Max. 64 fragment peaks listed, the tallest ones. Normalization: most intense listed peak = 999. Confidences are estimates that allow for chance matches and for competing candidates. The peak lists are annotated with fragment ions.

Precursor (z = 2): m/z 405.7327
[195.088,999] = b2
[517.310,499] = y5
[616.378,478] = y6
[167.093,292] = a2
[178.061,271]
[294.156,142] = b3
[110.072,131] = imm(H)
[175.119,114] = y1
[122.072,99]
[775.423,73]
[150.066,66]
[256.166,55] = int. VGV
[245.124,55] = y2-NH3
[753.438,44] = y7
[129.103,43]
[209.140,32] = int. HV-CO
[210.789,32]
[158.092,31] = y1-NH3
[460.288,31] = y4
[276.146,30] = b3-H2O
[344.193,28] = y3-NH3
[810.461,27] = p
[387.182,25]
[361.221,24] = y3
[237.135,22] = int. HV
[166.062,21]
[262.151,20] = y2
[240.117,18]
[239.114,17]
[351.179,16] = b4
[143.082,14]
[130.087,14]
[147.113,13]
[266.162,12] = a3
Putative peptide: GHVGVVSR
Match probability: 99%
Modified residues: none; Calculated monoisotopic mass: 809.4508 Da; Mass error: +0.1 ppm; Backbone bonds with an ion: 7 of 7; From protein: Succinate--CoA ligase [ADP-forming] subunit alpha (sucD, P80865); Observed mass: 809.451 Da; Stretches of unproven order: none

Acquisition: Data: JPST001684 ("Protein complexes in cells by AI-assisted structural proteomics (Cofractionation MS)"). Sample: Bacillus subtilis subsp. subtilis str. 168. The sample: strain: 168. The proteins were cleaved with trypsin. Measured on Q Exactive.